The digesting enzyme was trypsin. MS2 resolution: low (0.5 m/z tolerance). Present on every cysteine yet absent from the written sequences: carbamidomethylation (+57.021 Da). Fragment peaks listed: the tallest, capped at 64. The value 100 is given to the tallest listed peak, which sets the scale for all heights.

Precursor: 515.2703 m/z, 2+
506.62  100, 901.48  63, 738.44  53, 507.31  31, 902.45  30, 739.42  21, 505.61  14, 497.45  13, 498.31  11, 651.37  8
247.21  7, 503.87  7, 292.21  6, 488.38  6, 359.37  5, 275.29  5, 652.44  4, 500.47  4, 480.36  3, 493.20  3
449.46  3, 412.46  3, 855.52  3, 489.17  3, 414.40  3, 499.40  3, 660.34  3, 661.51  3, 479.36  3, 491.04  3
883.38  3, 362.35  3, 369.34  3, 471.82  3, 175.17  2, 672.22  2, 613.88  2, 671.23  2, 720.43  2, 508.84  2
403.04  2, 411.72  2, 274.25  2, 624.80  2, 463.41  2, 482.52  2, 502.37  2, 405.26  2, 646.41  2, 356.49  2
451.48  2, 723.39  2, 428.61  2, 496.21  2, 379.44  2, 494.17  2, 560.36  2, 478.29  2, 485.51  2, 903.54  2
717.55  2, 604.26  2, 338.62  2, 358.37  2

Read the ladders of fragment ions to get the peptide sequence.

A neutral mass of 1028.526 Da follows from the precursor at m/z 515.2703 with charge 2+.

From a start of water plus a proton (19.018), the y ions read from the C-terminal end:
y1 175.17: +156.15 = R
y3 359.37: +184.20 = possibly A + L/I, or P + S (order not shown)
y4 488.38: +129.01 = E
y5 651.37: +162.99 = Y
y6 738.44: +87.07 = S
y7 901.48: +163.04 = Y
Taking the last y ion from MH+ leaves 128.05 = K/Q

b series (read from the N-terminus; start 1.007, a proton):
b2 292.21: +291.20 = possibly C(+57.02) + M, or K/Q + Y (order not shown)
b? 855.52: +563.31 = a gap, left open
Gap from the last b ion to MH+ - H2O: 156.00 = R

These singly charged ions give only part of the sequence: (K/Q)YSYE<184.20>R.

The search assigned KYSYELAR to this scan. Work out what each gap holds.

LA weighs 184.121, for the gap of 184.20.
Calculated mass 1028.529 Da; observed 1028.526 Da.

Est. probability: 0.99
Interpreted peaks: 175.17 is y1, 274.25 is b2-H2O, 275.29 is b2-NH3, 292.21 is b2, 359.37 is y3, 362.35 is b3-NH3, 488.38 is y4, 506.62 is parent-H2O^2, 651.37 is y5, 652.44 is y5+i, 720.43 is y6-H2O, 738.44 is y6, 739.42 is y6+i, 855.52 is b7, 901.48 is y7, 902.45 is y7+i